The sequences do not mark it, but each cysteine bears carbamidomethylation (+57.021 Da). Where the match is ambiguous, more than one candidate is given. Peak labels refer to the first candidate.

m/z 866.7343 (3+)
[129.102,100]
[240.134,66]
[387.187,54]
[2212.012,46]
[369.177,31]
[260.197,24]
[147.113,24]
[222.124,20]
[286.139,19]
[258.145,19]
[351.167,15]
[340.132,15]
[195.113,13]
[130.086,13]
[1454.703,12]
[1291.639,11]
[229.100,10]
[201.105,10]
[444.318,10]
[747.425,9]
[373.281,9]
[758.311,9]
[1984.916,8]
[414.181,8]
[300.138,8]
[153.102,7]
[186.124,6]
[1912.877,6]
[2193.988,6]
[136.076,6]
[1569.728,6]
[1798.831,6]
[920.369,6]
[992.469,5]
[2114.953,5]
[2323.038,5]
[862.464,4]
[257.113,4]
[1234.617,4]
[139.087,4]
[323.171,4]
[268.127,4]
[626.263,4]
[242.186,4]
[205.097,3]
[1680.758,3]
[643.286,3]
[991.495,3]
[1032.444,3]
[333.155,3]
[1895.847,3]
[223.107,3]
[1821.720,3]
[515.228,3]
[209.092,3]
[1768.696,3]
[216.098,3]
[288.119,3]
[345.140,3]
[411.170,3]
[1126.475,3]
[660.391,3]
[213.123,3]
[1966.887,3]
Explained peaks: [(147.113, "y1"), (260.197, "y2"), (373.281, "y3"), (444.318, "y4"), (660.391, "y6"), (747.425, "y7"), (991.495, "y9"), (1234.617, "y11"), (1291.639, "y12"), (1454.703, "y13"), (1569.728, "y14"), (1798.831, "y16"), (1912.877, "y17"), (992.469, "y18^2+"), (2114.953, "y19"), (2212.012, "y20"), (258.145, "b2"), (387.187, "b3"), (129.102, "y1-H2O"), (130.086, "y1-NH3"), (242.186, "y2-H2O"), (1680.758, "y15-NH3"), (1895.847, "y17-NH3"), (1966.887, "y18-NH3"), (2193.988, "y20-H2O"), (2323.038, "y21-H2O"), (240.134, "b2-H2O"), (369.177, "b3-H2O"), (1126.475, "b10-H2O"), (186.124, "int. GK"), (201.105, "int. PM-CO"), (216.098, "int. NT"), (229.100, "int. PM"), (288.119, "int. SEA"), (300.138, "int. PMA"), (345.140, "int. TQD"), (414.181, "int. PMAN"), (515.228, "int. PMANT"), (643.286, "int. PMANTQ"), (136.076, "imm(Y)")]
Interpretation: EKEPMANTQDYGKDEDSSEALLK - 0.99
Mods: none | Monoisotopic mass: 2597.1803 Da | Precursor error: +0.3 ppm | Share of listed intensity explained: 77% | Backbone bonds with an ion: 17 of 22 | Protein: Spectrin alpha chain isoform X1 (LOC118262349, A0A9R0DVP7) | Protein positions: 912-934 | Measured neutral mass: 2597.181 Da

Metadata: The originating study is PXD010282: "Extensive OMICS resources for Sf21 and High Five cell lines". Species listed for the study: Spodoptera frugiperda and Trichoplusia ni. Recorded for this sample: strain: Sf21; material: cells; extract: tryptic peptides, high pH reversed-phase prefractionated; method: MaxQuant Andromeda peak list, HCD FTMS. Digested with trypsin. Note that fragments of known charge are reported as if singly charged.